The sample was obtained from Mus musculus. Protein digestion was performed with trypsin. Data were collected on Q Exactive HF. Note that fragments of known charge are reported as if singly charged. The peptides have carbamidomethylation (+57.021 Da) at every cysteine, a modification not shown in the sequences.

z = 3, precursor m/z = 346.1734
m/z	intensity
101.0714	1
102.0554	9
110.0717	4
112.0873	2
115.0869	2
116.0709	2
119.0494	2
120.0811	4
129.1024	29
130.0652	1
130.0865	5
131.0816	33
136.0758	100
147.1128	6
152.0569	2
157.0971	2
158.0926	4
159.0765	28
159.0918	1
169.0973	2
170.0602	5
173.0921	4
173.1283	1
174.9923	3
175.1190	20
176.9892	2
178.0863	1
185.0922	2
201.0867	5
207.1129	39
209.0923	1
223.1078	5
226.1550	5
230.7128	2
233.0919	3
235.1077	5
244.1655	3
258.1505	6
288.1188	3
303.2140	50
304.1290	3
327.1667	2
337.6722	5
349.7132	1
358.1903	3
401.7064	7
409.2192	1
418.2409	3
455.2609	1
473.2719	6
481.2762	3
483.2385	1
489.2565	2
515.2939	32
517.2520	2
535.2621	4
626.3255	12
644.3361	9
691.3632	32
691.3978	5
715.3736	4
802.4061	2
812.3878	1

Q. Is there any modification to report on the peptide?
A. No, none.

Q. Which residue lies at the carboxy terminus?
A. Arginine, i.e. R.

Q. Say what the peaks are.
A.
* 136.0758 = imm Y
* 303.2140 = y2
* 207.1129 = a2
* 131.0816 = int. SA-CO
* 515.2939 = y4
* 159.0765 = int. SA
* 175.1190 = y1
* 626.3255 = y5-H2O
* 102.0554 = imm E
* 644.3361 = y5
* 401.7064 = y7++
* 258.1505 = y4++
* 201.0867 = int. AE
* 235.1077 = b2
* 158.0926 = y1-NH3
* 173.0921 = int. AE-CO
* 715.3736 = y6
* 418.2409 = y3
* 288.1188 = int. SAE
* 304.1290 = b3-H2O
* 358.1903 = y6++
* 112.0873 = imm R-NH3
* 802.4061 = y7
* 483.2385 = y8++

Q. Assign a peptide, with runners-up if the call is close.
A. {"AYSAEPDKR": "99%"}

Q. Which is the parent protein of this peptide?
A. Putative gag-pol protein (gag-pol, A0A346I7J8), residues 314 to 322.

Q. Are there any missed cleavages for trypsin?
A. Cleavage was missed after K8, for a total of 1.

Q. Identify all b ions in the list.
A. b2.